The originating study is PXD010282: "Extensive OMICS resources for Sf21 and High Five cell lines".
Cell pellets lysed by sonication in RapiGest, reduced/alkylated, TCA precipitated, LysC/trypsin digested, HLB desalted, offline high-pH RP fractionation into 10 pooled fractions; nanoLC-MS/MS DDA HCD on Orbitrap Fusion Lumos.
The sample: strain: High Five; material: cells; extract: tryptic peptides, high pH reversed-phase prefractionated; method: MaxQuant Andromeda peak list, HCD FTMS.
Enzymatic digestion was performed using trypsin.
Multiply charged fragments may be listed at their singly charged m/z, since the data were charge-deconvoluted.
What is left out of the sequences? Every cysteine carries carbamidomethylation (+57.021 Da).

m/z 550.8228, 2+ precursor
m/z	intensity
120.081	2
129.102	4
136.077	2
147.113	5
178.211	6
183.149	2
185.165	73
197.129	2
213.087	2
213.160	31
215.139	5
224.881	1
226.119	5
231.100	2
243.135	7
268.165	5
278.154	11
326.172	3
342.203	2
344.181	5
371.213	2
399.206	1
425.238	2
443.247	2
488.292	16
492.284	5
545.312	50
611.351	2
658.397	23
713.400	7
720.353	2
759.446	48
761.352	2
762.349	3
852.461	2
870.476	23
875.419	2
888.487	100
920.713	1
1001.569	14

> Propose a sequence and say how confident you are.
VLETLGPIMK
How sure: 0.99

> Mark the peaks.
147.113 y1, 278.154 y2, 488.292 y4, 545.312 y5, 658.397 y6, 759.446 y7, 888.487 y8, 1001.569 y9, 213.160 b2, 342.203 b3, 443.247 b4, 129.102 y1-H2O, 870.476 y8-H2O, 492.284 y9-H2O++, 425.238 b4-H2O, 185.165 a2, 197.129 TL-H2O internal, 215.139 TL internal, 243.135 LE internal, 268.165 LGP internal, 326.172 LET-H2O internal, 344.181 LET internal, 399.206 GPIM internal

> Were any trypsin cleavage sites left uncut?
Missed sites: 0.